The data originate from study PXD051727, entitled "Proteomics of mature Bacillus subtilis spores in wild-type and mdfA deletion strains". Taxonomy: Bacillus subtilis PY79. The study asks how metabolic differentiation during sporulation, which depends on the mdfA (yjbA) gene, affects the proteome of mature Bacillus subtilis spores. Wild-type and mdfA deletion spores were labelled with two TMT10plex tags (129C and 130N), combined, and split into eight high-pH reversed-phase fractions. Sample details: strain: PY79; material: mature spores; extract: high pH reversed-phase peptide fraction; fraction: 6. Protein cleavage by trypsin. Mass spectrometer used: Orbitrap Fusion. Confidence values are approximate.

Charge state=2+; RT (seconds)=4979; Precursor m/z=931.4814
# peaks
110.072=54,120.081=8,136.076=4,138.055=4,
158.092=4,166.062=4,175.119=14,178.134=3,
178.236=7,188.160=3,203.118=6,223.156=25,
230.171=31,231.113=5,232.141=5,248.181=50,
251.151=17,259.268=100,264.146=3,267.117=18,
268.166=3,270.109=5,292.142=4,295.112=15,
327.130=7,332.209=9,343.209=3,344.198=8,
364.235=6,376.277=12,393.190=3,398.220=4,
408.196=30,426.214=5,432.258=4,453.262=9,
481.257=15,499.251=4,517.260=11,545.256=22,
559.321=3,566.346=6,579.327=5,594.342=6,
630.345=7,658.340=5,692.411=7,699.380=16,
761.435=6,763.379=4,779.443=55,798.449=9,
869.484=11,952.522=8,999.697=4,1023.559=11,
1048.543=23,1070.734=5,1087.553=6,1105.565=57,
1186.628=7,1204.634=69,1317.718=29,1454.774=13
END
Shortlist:
#1 M(ox)FIHIVGPGDSLFSIGR | near certain
PTMs: oxidation on M1
Precursor mass error: -4.0 ppm
Share of listed intensity explained: 62%
Backbone bonds with an ion: 12 of 16
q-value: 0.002
Source protein: Putative sporulation-specific glycosylase YdhD (ydhD, O05495)
Protein positions: 1-17
Organism: Bacillus subtilis
Stretches of unproven order: M1-F2, P8-D10, S14-I15
Fragment matches: 110.072 immonium H, 120.081 immonium F, 158.092 y1-NH3, 175.119 y1, 223.156 internal-IH-CO, 231.113 b2-CH4SO, 232.141 y2, 251.151 internal-IH, 267.117 a2, 270.109 internal-PGD, 295.112 b2, 327.130 internal-GPGD, 344.198 b3-CH4SO, 364.235 internal-IHI, 398.220 internal-FIH, 408.196 b3, 432.258 y4, 481.257 b4-CH4SO, 517.260 a4, 545.256 b4, 579.327 y5, 594.342 b5-CH4SO, 630.345 a5, 658.340 b5, 692.411 y6, 761.435 y7-H2O, 779.443 y7, 1048.543 y10, 1087.553 y11-H2O, 1105.565 y11, 1186.628 y12-H2O, 1204.634 y12, 1317.718 y13, 1454.774 y14